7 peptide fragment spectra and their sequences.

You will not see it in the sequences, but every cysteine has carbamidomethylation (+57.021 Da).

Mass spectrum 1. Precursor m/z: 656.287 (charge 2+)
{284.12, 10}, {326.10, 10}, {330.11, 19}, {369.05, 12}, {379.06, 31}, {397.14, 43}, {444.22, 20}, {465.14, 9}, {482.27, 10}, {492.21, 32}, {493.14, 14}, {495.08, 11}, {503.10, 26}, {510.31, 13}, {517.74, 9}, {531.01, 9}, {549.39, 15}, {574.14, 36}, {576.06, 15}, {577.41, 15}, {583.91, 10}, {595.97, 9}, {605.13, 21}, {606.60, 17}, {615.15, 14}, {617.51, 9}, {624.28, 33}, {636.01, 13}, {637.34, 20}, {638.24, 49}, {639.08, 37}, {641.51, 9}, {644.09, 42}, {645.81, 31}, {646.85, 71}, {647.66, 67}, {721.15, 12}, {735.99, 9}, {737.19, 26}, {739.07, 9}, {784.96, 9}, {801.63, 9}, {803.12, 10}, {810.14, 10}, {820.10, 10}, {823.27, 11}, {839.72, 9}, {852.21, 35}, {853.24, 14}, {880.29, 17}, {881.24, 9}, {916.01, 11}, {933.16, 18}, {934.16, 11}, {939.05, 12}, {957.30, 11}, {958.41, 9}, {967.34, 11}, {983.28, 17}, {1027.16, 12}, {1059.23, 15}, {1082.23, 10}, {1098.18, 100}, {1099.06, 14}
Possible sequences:
1) DNDSGSMILGM(ox)R	secure, 99%
Mods: oxidation on M11
Molecular formula: C50H86N16O21S2
Intensity explained: 23%
Taxon: Ceratopteris richardii
Observed mass: 1310.559 Da
Ion assignments:
{284.12, 10} [?], {326.10, 10} [?], {330.11, 19} [?], {369.05, 12} [?], {379.06, 31} [y3], {397.14, 43} [?], {444.22, 20} [?], {465.14, 9} [?], {482.27, 10} [?], {492.21, 32} [y4], {493.14, 14} [y4 iso1], {495.08, 11} [?], {503.10, 26} [?], {510.31, 13} [?], {517.74, 9} [?], {531.01, 9} [?], {549.39, 15} [?], {574.14, 36} [?], {576.06, 15} [b6], {577.41, 15} [?], {583.91, 10} [?], {595.97, 9} [?], {605.13, 21} [y5], {606.60, 17} [?], {615.15, 14} [?], {617.51, 9} [?], {624.28, 33} [?], {636.01, 13} [?], {637.34, 20} [?], {638.24, 49} [?], {639.08, 37} [?], {641.51, 9} [?], {644.09, 42} [?], {645.81, 31} [?], {646.85, 71} [parent-H2O^2+], {647.66, 67} [?], {721.15, 12} [?], {735.99, 9} [?], {737.19, 26} [?], {739.07, 9} [?], {784.96, 9} [?], {801.63, 9} [?], {803.12, 10} [b8-NH3], {810.14, 10} [?], {820.10, 10} [b8], {823.27, 11} [y7], {839.72, 9} [?], {852.21, 35} [?], {853.24, 14} [?], {880.29, 17} [y8], {881.24, 9} [y8 iso1], {916.01, 11} [?], {933.16, 18} [b9], {934.16, 11} [b9 iso1], {939.05, 12} [?], {957.30, 11} [?], {958.41, 9} [?], {967.34, 11} [y9], {983.28, 17} [?], {1027.16, 12} [?], {1059.23, 15} [?], {1082.23, 10} [y10], {1098.18, 100} [?], {1099.06, 14} [?]

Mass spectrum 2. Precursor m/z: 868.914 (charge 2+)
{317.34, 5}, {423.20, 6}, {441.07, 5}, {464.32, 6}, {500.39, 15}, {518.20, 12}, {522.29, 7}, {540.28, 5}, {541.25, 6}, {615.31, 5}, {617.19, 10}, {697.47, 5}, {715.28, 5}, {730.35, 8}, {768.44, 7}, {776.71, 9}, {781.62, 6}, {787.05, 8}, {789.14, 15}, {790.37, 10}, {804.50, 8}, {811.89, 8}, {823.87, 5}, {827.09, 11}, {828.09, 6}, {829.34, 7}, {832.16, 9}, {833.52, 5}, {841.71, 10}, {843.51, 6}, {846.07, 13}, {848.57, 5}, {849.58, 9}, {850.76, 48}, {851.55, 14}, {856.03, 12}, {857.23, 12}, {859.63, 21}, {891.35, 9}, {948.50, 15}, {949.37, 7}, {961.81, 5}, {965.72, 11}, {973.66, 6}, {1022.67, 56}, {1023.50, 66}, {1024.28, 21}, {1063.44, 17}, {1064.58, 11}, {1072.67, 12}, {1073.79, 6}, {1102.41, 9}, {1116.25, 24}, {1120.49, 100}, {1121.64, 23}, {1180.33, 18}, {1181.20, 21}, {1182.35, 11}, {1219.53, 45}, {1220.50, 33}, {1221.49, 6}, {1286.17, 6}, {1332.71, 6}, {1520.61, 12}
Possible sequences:
1) DSTTIVGDGSTQEEVAK	secure, 99%
Mods: none
Molecular formula: C70H117N19O32
Intensity explained: 35%
Taxon: Ceratopteris richardii
Observed mass: 1735.813 Da
Ion assignments:
{317.34, 5} [y3], {423.20, 6} [?], {441.07, 5} [?], {464.32, 6} [?], {500.39, 15} [?], {518.20, 12} [b5], {522.29, 7} [?], {540.28, 5} [?], {541.25, 6} [?], {615.31, 5} [?], {617.19, 10} [b6], {697.47, 5} [?], {715.28, 5} [?], {730.35, 8} [?], {768.44, 7} [?], {776.71, 9} [?], {781.62, 6} [?], {787.05, 8} [?], {789.14, 15} [?], {790.37, 10} [?], {804.50, 8} [y7], {811.89, 8} [y16^2+], {823.87, 5} [?], {827.09, 11} [?], {828.09, 6} [?], {829.34, 7} [b9-NH3], {832.16, 9} [?], {833.52, 5} [?], {841.71, 10} [?], {843.51, 6} [?], {846.07, 13} [?], {848.57, 5} [?], {849.58, 9} [?], {850.76, 48} [?], {851.55, 14} [?], {856.03, 12} [?], {857.23, 12} [?], {859.63, 21} [?], {891.35, 9} [y8], {948.50, 15} [y9], {949.37, 7} [y9 iso1], {961.81, 5} [?], {965.72, 11} [?], {973.66, 6} [?], {1022.67, 56} [?], {1023.50, 66} [?], {1024.28, 21} [?], {1063.44, 17} [y10], {1064.58, 11} [y10 iso1], {1072.67, 12} [?], {1073.79, 6} [?], {1102.41, 9} [y11-H2O], {1116.25, 24} [?], {1120.49, 100} [y11], {1121.64, 23} [y11 iso1], {1180.33, 18} [?], {1181.20, 21} [?], {1182.35, 11} [?], {1219.53, 45} [y12], {1220.50, 33} [y12 iso1], {1221.49, 6} [?], {1286.17, 6} [?], {1332.71, 6} [y13], {1520.61, 12} [?]

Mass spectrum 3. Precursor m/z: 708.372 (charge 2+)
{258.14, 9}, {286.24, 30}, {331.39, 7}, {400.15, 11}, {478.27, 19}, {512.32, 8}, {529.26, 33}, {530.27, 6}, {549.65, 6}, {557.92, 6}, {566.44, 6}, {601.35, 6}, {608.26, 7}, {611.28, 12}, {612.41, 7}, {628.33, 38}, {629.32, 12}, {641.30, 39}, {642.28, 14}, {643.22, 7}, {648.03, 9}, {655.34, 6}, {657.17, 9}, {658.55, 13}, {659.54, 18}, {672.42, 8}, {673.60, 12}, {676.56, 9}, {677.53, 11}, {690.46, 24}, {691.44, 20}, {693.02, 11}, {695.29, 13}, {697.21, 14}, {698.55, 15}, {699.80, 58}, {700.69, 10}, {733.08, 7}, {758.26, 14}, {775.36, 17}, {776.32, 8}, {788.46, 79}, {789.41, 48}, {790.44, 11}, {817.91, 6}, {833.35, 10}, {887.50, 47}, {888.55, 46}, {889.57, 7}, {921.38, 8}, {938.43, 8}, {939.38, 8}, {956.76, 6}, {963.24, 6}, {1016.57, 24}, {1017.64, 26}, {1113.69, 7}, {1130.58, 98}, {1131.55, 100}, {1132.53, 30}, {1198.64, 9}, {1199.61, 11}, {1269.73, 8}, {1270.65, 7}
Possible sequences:
1) VWNEVFYFLAK	secure, 99%
Mods: none
Molecular formula: C72H98N14O16
Intensity explained: 57%
Observed mass: 1414.729 Da
Ion assignments:
{258.14, 9} [a2], {286.24, 30} [b2], {331.39, 7} [y3], {400.15, 11} [b3], {478.27, 19} [y4], {512.32, 8} [b4-NH3], {529.26, 33} [b4], {530.27, 6} [b4 iso1], {549.65, 6} [?], {557.92, 6} [?], {566.44, 6} [?], {601.35, 6} [?], {608.26, 7} [?], {611.28, 12} [b5-NH3], {612.41, 7} [?], {628.33, 38} [b5], {629.32, 12} [b5 iso1], {641.30, 39} [y5], {642.28, 14} [y5 iso1], {643.22, 7} [?], {648.03, 9} [?], {655.34, 6} [?], {657.17, 9} [?], {658.55, 13} [?], {659.54, 18} [?], {672.42, 8} [?], {673.60, 12} [?], {676.56, 9} [?], {677.53, 11} [?], {690.46, 24} [?], {691.44, 20} [?], {693.02, 11} [?], {695.29, 13} [?], {697.21, 14} [?], {698.55, 15} [?], {699.80, 58} [parent-H2O^2+], {700.69, 10} [?], {733.08, 7} [?], {758.26, 14} [b6-NH3], {775.36, 17} [b6], {776.32, 8} [b6 iso1], {788.46, 79} [y6], {789.41, 48} [y6 iso1], {790.44, 11} [?], {817.91, 6} [?], {833.35, 10} [?], {887.50, 47} [y7], {888.55, 46} [?], {889.57, 7} [?], {921.38, 8} [b7-NH3], {938.43, 8} [b7], {939.38, 8} [?], {956.76, 6} [?], {963.24, 6} [?], {1016.57, 24} [y8], {1017.64, 26} [?], {1113.69, 7} [y9-NH3], {1130.58, 98} [y9], {1131.55, 100} [?], {1132.53, 30} [?], {1198.64, 9} [b9], {1199.61, 11} [?], {1269.73, 8} [b10], {1270.65, 7} [b10 iso1]

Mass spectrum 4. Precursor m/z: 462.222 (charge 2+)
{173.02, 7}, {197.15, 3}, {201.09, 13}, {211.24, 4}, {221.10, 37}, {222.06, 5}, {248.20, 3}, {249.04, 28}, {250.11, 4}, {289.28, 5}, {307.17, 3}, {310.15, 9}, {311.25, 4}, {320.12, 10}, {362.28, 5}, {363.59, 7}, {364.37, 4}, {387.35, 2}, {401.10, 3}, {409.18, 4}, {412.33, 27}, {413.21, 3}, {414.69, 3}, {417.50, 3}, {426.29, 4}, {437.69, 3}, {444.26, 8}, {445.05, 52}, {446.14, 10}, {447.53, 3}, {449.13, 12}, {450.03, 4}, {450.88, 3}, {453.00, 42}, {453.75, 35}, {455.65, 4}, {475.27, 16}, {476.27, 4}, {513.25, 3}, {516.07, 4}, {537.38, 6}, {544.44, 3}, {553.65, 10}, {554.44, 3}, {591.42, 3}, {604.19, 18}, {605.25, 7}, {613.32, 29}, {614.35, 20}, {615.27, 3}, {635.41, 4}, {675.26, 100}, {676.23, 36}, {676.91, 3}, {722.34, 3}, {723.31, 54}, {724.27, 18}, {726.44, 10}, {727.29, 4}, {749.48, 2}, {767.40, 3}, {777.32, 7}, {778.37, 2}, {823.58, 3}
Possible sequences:
1) TFAEWNR	probable, 95%
Mods: none
Molecular formula: C42H58N12O12
Intensity explained: 42%
Taxon: Ceratopteris richardii
Observed mass: 922.429 Da
Ion assignments:
{173.02, 7} [?], {197.15, 3} [?], {201.09, 13} [?], {211.24, 4} [?], {221.10, 37} [a2], {222.06, 5} [?], {248.20, 3} [?], {249.04, 28} [b2], {250.11, 4} [?], {289.28, 5} [?], {307.17, 3} [?], {310.15, 9} [?], {311.25, 4} [?], {320.12, 10} [b3], {362.28, 5} [?], {363.59, 7} [?], {364.37, 4} [?], {387.35, 2} [?], {401.10, 3} [?], {409.18, 4} [?], {412.33, 27} [?], {413.21, 3} [?], {414.69, 3} [?], {417.50, 3} [?], {426.29, 4} [?], {437.69, 3} [?], {444.26, 8} [?], {445.05, 52} [?], {446.14, 10} [?], {447.53, 3} [?], {449.13, 12} [b4], {450.03, 4} [b4 iso1], {450.88, 3} [?], {453.00, 42} [parent-H2O^2+], {453.75, 35} [?], {455.65, 4} [?], {475.27, 16} [y3], {476.27, 4} [y3 iso1], {513.25, 3} [?], {516.07, 4} [?], {537.38, 6} [?], {544.44, 3} [?], {553.65, 10} [?], {554.44, 3} [?], {591.42, 3} [?], {604.19, 18} [y4], {605.25, 7} [y4 iso1], {613.32, 29} [?], {614.35, 20} [?], {615.27, 3} [?], {635.41, 4} [?], {675.26, 100} [y5], {676.23, 36} [y5 iso1], {676.91, 3} [?], {722.34, 3} [?], {723.31, 54} [?], {724.27, 18} [?], {726.44, 10} [?], {727.29, 4} [?], {749.48, 2} [?], {767.40, 3} [?], {777.32, 7} [?], {778.37, 2} [?], {823.58, 3} [?]

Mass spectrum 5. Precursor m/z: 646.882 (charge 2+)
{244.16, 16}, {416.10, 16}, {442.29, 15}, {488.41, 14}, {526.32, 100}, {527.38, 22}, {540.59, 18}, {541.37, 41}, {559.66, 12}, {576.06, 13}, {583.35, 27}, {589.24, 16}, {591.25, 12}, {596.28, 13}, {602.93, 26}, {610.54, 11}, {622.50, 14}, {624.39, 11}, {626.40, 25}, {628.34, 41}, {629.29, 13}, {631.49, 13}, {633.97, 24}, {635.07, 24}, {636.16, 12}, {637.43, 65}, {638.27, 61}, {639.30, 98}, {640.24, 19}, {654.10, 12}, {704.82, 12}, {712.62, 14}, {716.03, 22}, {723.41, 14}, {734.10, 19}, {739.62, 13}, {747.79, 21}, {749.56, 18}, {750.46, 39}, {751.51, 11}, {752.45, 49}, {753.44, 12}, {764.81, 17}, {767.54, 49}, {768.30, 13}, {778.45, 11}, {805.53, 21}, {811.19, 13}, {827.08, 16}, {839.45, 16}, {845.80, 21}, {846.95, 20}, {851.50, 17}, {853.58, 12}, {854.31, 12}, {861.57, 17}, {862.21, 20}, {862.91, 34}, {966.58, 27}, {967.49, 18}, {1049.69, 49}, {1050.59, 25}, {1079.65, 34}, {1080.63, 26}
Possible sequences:
1) NVLDVLLPNAPK	secure, 99%
Mods: none
Molecular formula: C59H101N15O17
Intensity explained: 46%
Taxon: Ceratopteris richardii
Observed mass: 1291.749 Da
Ion assignments:
{244.16, 16} [y2], {416.10, 16} [?], {442.29, 15} [b4], {488.41, 14} [?], {526.32, 100} [y5], {527.38, 22} [y5 iso1], {540.59, 18} [y10^2+], {541.37, 41} [b5], {559.66, 12} [?], {576.06, 13} [?], {583.35, 27} [?], {589.24, 16} [?], {591.25, 12} [?], {596.28, 13} [?], {602.93, 26} [?], {610.54, 11} [?], {622.50, 14} [?], {624.39, 11} [?], {626.40, 25} [?], {628.34, 41} [?], {629.29, 13} [?], {631.49, 13} [?], {633.97, 24} [?], {635.07, 24} [?], {636.16, 12} [?], {637.43, 65} [?], {638.27, 61} [?], {639.30, 98} [y6], {640.24, 19} [y6 iso1], {654.10, 12} [?], {704.82, 12} [?], {712.62, 14} [?], {716.03, 22} [?], {723.41, 14} [?], {734.10, 19} [?], {739.62, 13} [?], {747.79, 21} [?], {749.56, 18} [b7-H2O], {750.46, 39} [b7-NH3], {751.51, 11} [b7-NH3 iso1], {752.45, 49} [y7], {753.44, 12} [y7 iso1], {764.81, 17} [?], {767.54, 49} [b7], {768.30, 13} [?], {778.45, 11} [?], {805.53, 21} [?], {811.19, 13} [?], {827.08, 16} [?], {839.45, 16} [?], {845.80, 21} [?], {846.95, 20} [?], {851.50, 17} [y8], {853.58, 12} [?], {854.31, 12} [?], {861.57, 17} [?], {862.21, 20} [?], {862.91, 34} [?], {966.58, 27} [y9], {967.49, 18} [y9 iso1], {1049.69, 49} [b10], {1050.59, 25} [b10 iso1], {1079.65, 34} [y10], {1080.63, 26} [y10 iso1]

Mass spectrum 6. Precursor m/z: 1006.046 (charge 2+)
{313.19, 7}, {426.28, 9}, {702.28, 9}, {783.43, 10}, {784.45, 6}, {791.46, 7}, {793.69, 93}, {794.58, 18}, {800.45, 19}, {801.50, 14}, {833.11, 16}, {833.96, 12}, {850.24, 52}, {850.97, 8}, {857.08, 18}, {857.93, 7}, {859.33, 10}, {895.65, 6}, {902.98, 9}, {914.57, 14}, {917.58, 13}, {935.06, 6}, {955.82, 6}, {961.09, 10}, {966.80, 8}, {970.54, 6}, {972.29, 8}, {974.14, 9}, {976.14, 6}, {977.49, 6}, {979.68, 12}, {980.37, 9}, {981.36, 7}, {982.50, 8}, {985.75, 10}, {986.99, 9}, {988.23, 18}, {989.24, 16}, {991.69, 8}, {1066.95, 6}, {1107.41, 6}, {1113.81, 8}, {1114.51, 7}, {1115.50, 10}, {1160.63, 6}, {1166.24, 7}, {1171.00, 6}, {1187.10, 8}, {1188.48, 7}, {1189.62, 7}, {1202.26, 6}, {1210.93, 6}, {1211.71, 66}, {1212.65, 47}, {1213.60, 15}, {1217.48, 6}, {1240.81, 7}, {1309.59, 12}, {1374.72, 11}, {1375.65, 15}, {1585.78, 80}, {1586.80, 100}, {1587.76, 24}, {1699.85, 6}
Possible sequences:
1) ALQLPNYPNQAVLDEVVK	probable, 90%
Mods: none
Molecular formula: C91H147N23O28
Intensity explained: 45%
Taxon: Ceratopteris richardii
Observed mass: 2010.077 Da
Ion assignments:
{313.19, 7} [b3], {426.28, 9} [b4], {702.28, 9} [y6], {783.43, 10} [b7-NH3 or y7-H2O], {784.45, 6} [?], {791.46, 7} [?], {793.69, 93} [y14^2+], {794.58, 18} [?], {800.45, 19} [b7], {801.50, 14} [y7], {833.11, 16} [?], {833.96, 12} [?], {850.24, 52} [y15^2+], {850.97, 8} [?], {857.08, 18} [?], {857.93, 7} [?], {859.33, 10} [?], {895.65, 6} [?], {902.98, 9} [?], {914.57, 14} [?], {917.58, 13} [?], {935.06, 6} [?], {955.82, 6} [?], {961.09, 10} [?], {966.80, 8} [?], {970.54, 6} [y17^2+], {972.29, 8} [?], {974.14, 9} [?], {976.14, 6} [?], {977.49, 6} [?], {979.68, 12} [?], {980.37, 9} [?], {981.36, 7} [?], {982.50, 8} [y9-H2O], {985.75, 10} [?], {986.99, 9} [?], {988.23, 18} [?], {989.24, 16} [?], {991.69, 8} [?], {1066.95, 6} [?], {1107.41, 6} [?], {1113.81, 8} [?], {1114.51, 7} [y10], {1115.50, 10} [?], {1160.63, 6} [?], {1166.24, 7} [?], {1171.00, 6} [?], {1187.10, 8} [?], {1188.48, 7} [?], {1189.62, 7} [?], {1202.26, 6} [?], {1210.93, 6} [?], {1211.71, 66} [y11], {1212.65, 47} [y11 iso1], {1213.60, 15} [?], {1217.48, 6} [?], {1240.81, 7} [?], {1309.59, 12} [b12], {1374.72, 11} [y12], {1375.65, 15} [?], {1585.78, 80} [y14], {1586.80, 100} [?], {1587.76, 24} [?], {1699.85, 6} [?]

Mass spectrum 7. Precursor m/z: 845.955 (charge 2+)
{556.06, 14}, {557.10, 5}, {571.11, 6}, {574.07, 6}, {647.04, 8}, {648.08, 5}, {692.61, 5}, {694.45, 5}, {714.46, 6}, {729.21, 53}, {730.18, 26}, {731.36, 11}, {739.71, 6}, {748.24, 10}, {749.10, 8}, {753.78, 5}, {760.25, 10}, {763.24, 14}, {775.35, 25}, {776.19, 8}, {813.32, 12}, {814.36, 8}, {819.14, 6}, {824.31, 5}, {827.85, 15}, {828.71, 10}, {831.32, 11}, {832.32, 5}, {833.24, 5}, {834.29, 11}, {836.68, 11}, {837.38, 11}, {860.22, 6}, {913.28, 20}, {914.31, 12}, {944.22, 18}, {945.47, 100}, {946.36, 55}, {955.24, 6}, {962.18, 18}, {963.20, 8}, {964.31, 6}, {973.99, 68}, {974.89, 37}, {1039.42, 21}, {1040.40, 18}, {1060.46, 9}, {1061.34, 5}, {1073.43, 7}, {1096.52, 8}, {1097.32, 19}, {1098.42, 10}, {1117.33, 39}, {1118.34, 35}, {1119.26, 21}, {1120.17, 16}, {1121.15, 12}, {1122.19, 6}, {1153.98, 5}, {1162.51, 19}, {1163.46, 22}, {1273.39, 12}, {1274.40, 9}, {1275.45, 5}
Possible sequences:
1) TGTSAGVGFAIPADIVSK	probable, 90%
Mods: none
Molecular formula: C75H123N19O25
Intensity explained: 31%
Taxon: Ceratopteris richardii
Observed mass: 1689.895 Da
Ion assignments:
{556.06, 14} [b7-H2O], {557.10, 5} [b7-H2O iso1], {571.11, 6} [?], {574.07, 6} [b7], {647.04, 8} [?], {648.08, 5} [?], {692.61, 5} [?], {694.45, 5} [?], {714.46, 6} [?], {729.21, 53} [y7], {730.18, 26} [y7 iso1], {731.36, 11} [?], {739.71, 6} [?], {748.24, 10} [?], {749.10, 8} [?], {753.78, 5} [?], {760.25, 10} [?], {763.24, 14} [?], {775.35, 25} [?], {776.19, 8} [?], {813.32, 12} [?], {814.36, 8} [?], {819.14, 6} [?], {824.31, 5} [y8-H2O], {827.85, 15} [?], {828.71, 10} [?], {831.32, 11} [?], {832.32, 5} [?], {833.24, 5} [?], {834.29, 11} [?], {836.68, 11} [parent-H2O^2+], {837.38, 11} [?], {860.22, 6} [?], {913.28, 20} [y9], {914.31, 12} [y9 iso1], {944.22, 18} [b11-H2O], {945.47, 100} [?], {946.36, 55} [?], {955.24, 6} [?], {962.18, 18} [b11], {963.20, 8} [b11 iso1], {964.31, 6} [?], {973.99, 68} [?], {974.89, 37} [?], {1039.42, 21} [?], {1040.40, 18} [?], {1060.46, 9} [y10], {1061.34, 5} [y10 iso1], {1073.43, 7} [?], {1096.52, 8} [?], {1097.32, 19} [?], {1098.42, 10} [?], {1117.33, 39} [y11], {1118.34, 35} [y11 iso1], {1119.26, 21} [?], {1120.17, 16} [?], {1121.15, 12} [?], {1122.19, 6} [?], {1153.98, 5} [?], {1162.51, 19} [?], {1163.46, 22} [?], {1273.39, 12} [y13], {1274.40, 9} [y13 iso1], {1275.45, 5} [?]

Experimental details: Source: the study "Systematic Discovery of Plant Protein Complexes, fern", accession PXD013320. Material from Ceratopteris richardii was analysed. Peptides were generated by digestion with trypsin. Instrument of acquisition: Orbitrap Fusion. Fragment masses are of low resolution, good to about 0.5 m/z.